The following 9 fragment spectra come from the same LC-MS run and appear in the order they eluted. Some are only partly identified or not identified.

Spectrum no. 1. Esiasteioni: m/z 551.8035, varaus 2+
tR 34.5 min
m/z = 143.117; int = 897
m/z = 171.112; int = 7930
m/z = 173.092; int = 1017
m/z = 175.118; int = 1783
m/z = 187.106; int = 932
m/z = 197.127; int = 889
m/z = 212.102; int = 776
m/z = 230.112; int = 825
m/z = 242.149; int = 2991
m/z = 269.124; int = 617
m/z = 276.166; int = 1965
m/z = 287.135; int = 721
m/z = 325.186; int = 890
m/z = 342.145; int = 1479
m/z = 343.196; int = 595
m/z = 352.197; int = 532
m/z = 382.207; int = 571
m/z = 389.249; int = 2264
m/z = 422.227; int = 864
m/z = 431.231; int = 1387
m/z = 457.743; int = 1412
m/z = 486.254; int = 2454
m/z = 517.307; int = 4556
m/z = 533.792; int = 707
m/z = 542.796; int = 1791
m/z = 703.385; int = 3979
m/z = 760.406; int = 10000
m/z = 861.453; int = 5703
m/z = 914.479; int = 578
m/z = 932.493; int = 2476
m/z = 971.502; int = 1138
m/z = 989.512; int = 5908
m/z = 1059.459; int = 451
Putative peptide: IGATGWQITR - 0.99
Calculated monoisotopic mass: 1101.5931 Da | Source protein: Bbc-1 (MSMEI_1315, I7FFZ0)
Annotation: 143.117 is a2+, 171.112 is b2+, 173.092 is internal-AT, 175.118 is y1+, 212.102 is internal-GAT-H2O, 230.112 is internal-GAT, 242.149 is b3+, 276.166 is y2+, 287.135 is internal-GATG, 325.186 is b4-H2O+, 343.196 is b4+, 352.197 is y5++, 382.207 is b5-H2O+, 389.249 is y3+, 422.227 is y7-H2O++, 431.231 is y7++, 457.743 is y8-H2O++, 486.254 is y9-H2O++, 517.307 is y4+, 542.796 is parent-H2O++, 703.385 is y5+, 760.406 is y6+, 861.453 is y7+, 914.479 is y8-H2O+, 932.493 is y8+, 971.502 is y9-H2O+, 989.512 is y9+

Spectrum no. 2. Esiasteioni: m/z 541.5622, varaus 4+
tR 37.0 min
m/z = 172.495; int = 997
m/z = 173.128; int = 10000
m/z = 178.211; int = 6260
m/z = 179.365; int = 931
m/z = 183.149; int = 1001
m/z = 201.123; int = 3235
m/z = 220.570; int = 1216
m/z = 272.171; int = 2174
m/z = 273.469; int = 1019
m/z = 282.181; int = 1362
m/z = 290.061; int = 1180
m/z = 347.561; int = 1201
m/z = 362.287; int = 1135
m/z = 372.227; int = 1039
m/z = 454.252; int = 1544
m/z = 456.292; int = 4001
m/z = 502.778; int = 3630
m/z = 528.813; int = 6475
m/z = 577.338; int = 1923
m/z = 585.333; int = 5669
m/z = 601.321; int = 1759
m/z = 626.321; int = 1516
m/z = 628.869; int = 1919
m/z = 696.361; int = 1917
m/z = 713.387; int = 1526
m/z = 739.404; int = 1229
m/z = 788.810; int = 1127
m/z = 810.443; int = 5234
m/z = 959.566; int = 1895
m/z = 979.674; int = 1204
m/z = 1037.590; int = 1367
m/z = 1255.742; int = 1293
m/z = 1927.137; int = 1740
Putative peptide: SIGIEHLKPIAPPPQEALPR - 0.90
Calculated monoisotopic mass: 2162.2212 Da | Source protein: Cyclopropane fatty-acyl-phospholipid synthase (MSMEI_6119, I7FML1)
Annotation: 173.128 is a2+, 201.123 is b2+, 272.171 is y2+, 282.181 is internal-PIA, 454.252 is y8++, 456.292 is y4+, 502.778 is y9++, 585.333 is y5+, 628.869 is b12++, 696.361 is y6-NH3+, 713.387 is y6+, 810.443 is y7+

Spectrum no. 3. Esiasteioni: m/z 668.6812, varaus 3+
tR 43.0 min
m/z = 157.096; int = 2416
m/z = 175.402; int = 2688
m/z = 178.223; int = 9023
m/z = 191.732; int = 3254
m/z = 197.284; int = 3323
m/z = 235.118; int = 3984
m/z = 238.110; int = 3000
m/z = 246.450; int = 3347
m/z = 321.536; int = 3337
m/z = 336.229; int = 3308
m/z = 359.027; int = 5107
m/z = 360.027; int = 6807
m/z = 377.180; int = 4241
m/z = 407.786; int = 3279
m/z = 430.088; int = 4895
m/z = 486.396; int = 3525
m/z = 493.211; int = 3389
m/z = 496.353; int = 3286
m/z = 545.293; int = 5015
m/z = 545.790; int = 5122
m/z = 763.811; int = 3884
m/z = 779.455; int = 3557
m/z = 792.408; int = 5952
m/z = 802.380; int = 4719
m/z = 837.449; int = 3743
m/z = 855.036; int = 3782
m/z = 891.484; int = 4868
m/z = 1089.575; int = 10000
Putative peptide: SPGGIFNELPTVSEETAKK - 0.60
Annotation: 157.096 is a2+, 545.293 is y10++, 545.790 is y10++ iso1, 792.408 is y7+, 802.380 is b8+, 891.484 is y8+, 1089.575 is y10+

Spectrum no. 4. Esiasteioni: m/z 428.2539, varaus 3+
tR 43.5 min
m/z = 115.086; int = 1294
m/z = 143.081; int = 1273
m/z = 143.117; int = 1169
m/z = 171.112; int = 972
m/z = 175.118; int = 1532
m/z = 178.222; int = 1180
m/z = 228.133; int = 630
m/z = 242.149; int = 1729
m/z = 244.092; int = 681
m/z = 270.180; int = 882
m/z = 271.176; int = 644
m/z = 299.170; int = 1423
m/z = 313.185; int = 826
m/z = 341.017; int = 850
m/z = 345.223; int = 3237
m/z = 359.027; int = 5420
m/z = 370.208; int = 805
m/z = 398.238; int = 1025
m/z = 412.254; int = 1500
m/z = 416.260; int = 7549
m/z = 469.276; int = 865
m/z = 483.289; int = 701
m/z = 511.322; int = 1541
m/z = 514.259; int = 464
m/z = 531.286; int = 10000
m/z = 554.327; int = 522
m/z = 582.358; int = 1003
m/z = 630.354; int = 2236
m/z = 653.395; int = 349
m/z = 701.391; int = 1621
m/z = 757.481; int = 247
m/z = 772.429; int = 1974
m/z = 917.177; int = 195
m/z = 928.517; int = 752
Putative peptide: AAVIGVAAVDAGLR - 0.99
Calculated monoisotopic mass: 1281.7405 Da | Source protein: DUF5652 domain-containing protein (MSMEI_1160, I7G386)
Annotation: 115.086 is a2+, 143.081 is b2+, 143.117 is internal-AV-CO, 171.112 is internal-AV, 175.118 is y1+, 228.133 is internal-GVA, 242.149 is b3+, 244.092 is internal-DAG, 270.180 is internal-VIG, 271.176 is y2-NH3+, 299.170 is internal-GVAA, 345.223 is y3+, 412.254 is b5+, 416.260 is y4+, 511.322 is b6+, 514.259 is y5-NH3+, 531.286 is y5+, 582.358 is b7+, 630.354 is y6+, 653.395 is b8+, 701.391 is y7+, 772.429 is y8+, 928.517 is y10+

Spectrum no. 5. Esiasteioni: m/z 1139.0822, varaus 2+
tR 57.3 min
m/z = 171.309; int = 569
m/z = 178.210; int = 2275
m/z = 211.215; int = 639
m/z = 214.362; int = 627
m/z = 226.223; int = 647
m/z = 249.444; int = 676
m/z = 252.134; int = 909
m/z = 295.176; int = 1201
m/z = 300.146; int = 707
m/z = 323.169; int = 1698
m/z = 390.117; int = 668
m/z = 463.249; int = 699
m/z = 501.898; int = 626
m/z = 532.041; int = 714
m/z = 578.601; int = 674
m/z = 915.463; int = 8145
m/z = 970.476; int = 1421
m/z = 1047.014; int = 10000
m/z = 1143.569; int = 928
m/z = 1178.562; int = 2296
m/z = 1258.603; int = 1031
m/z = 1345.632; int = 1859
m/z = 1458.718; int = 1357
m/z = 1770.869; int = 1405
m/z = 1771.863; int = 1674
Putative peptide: LAPGPAPSQLSDIDPEISGAWR - 0.90
Calculated monoisotopic mass: 2276.1437 Da | Source protein: CobQ/CobB/MinD/ParA nucleotide binding domain-containing protein (MSMEG_0067, A0QNJ7)
Annotation: 252.134 is internal-PGP, 323.169 is internal-APGP, 915.463 is y8+, 1047.014 is y20++, 1143.569 is y10+, 1258.603 is y11+, 1345.632 is y12+, 1458.718 is y13+, 1770.869 is y16+, 1771.863 is b18-NH3+

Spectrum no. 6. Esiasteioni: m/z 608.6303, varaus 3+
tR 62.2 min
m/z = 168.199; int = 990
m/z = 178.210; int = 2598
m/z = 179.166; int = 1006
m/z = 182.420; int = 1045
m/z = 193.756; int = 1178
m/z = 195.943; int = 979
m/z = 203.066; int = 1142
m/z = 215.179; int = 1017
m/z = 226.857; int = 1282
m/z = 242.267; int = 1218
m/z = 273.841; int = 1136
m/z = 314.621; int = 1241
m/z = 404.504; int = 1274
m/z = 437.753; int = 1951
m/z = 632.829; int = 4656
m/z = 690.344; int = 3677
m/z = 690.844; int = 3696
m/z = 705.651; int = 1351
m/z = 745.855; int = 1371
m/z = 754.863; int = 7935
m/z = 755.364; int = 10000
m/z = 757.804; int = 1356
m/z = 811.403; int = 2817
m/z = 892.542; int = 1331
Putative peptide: DSIEDFQDFWRPIR - 0.90
Calculated monoisotopic mass: 1822.8638 Da | Source protein: Mmp14a protein (mmpl4a, A0QPF6)
Annotation: 203.066 is b2+, 437.753 is y6++, 632.829 is y9++, 690.344 is y10++, 690.844 is y10++ iso1, 745.855 is y11-H2O++, 754.863 is y11++, 755.364 is y11++ iso1, 811.403 is y12++

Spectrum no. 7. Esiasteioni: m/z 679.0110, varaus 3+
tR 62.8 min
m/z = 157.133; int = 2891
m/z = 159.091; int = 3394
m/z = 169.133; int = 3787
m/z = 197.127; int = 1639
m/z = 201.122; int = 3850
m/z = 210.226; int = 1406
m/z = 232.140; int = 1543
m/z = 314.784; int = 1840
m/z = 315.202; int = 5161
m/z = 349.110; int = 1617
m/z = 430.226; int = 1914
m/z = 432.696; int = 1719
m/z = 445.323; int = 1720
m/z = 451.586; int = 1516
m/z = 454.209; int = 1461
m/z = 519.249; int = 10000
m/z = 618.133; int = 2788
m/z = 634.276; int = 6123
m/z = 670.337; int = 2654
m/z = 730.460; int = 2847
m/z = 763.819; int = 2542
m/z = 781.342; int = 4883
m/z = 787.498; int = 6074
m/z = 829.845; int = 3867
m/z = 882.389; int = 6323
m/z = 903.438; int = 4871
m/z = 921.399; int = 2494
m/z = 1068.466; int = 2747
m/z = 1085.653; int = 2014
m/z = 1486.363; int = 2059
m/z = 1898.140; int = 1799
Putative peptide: ALPVTSEVGLWTFDGTEGR - 0.90
Calculated monoisotopic mass: 2034.0058 Da | Source protein: von Willebrand factor, type A (MSMEI_3556, I7GBT4)
Annotation: 157.133 is a2+, 159.091 is immonium W, 232.140 is y2+, 432.696 is y8-H2O++, 519.249 is y5+, 634.276 is y6+, 781.342 is y7+, 882.389 is y8+, 1068.466 is y9+

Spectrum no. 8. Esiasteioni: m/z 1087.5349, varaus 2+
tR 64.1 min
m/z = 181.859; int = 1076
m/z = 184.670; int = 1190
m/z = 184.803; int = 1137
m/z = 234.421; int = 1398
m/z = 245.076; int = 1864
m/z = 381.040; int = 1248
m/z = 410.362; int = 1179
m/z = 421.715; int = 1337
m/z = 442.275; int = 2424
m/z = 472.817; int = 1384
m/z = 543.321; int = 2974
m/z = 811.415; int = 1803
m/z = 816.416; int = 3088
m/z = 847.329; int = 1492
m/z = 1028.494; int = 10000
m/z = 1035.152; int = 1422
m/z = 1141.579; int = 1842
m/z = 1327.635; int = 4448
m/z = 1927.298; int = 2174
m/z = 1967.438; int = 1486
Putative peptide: SVGFDEVLGELPDGSETPLGR - 0.90
Calculated monoisotopic mass: 2173.0539 Da | Source protein: Transmembrane ATP-binding protein ABC transporter cydD (cydD, I7FLK3)
Annotation: 245.076 is internal-DE, 442.275 is y4+, 543.321 is y5+, 816.416 is y8+, 1028.494 is y10+, 1141.579 is y11+, 1327.635 is y13+

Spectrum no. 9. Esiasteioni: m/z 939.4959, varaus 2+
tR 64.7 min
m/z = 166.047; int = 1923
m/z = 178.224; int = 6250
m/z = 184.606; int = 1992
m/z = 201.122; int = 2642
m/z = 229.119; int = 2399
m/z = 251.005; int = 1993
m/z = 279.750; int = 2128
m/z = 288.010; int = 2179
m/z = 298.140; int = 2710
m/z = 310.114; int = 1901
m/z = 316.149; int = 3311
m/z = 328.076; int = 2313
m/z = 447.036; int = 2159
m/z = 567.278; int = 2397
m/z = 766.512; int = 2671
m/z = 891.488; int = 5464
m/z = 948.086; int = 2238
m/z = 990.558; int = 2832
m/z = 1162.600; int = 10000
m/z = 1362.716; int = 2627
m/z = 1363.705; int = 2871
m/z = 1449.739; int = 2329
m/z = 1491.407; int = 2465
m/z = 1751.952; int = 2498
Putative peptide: LDSLSSLGDVSTLLNSTR - 0.90
Calculated monoisotopic mass: 1876.9742 Da
Annotation: 201.122 is a2+, 229.119 is b2+, 298.140 is b3-H2O+, 316.149 is b3+, 891.488 is y8+, 990.558 is y9+, 1162.600 is y11+, 1362.716 is y13+, 1449.739 is y14+

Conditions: Sample origin: Mycolicibacterium smegmatis. The sample: material: cells; genotype: wild type (untagged); time: stationary phase (24 h); medium: Middlebrook 7H9 with 0.2% glycerol and 0.05% Tween 80; extract: anti-FLAG immunoprecipitation eluate. The proteins were cleaved with trypsin. The mass spectrometer used was Orbitrap Fusion Lumos, with HCD as the fragmentation method.